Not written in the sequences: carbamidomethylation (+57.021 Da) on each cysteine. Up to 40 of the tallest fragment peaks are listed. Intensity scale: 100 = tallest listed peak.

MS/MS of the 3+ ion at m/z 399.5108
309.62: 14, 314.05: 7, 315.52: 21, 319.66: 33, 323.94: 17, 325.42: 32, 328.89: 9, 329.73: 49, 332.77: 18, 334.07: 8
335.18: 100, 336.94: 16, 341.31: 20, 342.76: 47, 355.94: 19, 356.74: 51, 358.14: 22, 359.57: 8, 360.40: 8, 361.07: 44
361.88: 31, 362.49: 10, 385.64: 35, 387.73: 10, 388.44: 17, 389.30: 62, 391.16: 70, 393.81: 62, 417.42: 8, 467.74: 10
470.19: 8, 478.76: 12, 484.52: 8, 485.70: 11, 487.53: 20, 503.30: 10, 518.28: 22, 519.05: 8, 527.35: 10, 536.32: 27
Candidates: none found

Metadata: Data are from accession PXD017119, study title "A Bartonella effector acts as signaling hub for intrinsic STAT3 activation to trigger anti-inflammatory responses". The sample analysed here came from Mus musculus. Mouse dendritic-like JAWS II cells were induced to express GFP-fused Bartonella henselae effector BepD constructs. Phosphoproteomics was used to identify signaling changes, including STAT3 stimulation. Sample conditions: strain: JAWS II; extract: TiO2 phosphopeptide enrichment. The instrument in this experiment was LTQ Orbitrap Elite. Fragment m/z values are accurate only to about 0.5.